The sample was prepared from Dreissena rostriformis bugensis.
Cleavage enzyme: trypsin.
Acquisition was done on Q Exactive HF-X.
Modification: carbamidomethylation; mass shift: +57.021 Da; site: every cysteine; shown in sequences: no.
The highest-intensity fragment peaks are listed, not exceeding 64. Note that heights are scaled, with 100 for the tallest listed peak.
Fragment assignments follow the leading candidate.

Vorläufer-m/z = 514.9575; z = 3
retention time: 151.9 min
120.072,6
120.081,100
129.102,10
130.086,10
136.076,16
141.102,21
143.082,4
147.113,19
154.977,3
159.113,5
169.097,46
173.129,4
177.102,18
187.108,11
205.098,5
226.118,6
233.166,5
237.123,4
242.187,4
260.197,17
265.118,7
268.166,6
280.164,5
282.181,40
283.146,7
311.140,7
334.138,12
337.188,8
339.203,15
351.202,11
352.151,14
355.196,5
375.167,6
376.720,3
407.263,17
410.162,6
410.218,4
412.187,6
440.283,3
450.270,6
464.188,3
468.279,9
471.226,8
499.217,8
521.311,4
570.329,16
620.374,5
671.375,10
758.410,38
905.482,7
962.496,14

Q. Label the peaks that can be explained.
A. y(1) +K at 147.113, y(2) +I at 260.197, y(3) +F at 407.263, y(4) +Y at 570.329, y(5) +T at 671.375, y(6) +S at 758.410, y(7) +F at 905.482, y(8) +G at 962.496, b(2) +VS at 187.108, b(5) +IPA at 468.279, y(1)-H2O at 129.102, y(1)-NH3 at 130.086, y(2)-H2O at 242.187, b(2)-H2O at 169.097, b(3)-H2O at 282.181, b(5)-H2O at 450.270, b(7)-H2O at 620.374, a(2) at 159.113, GF-CO internal at 177.102, GF internal at 205.098, TY-CO internal at 237.123, TY internal at 265.118, YF-CO internal at 283.146, YF internal at 311.140, STY-H2O internal at 334.138, PALG internal at 339.203, STY internal at 352.151, TYF internal at 412.187, FSTY internal at 499.217, imm(F) at 120.081, imm(Y) at 136.076

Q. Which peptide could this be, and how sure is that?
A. VSIPALGFSTYFIK
Confidence in the match: 99%

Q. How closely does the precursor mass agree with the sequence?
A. Calculation gives m/z 514.9571, hence an error of +0.8 ppm.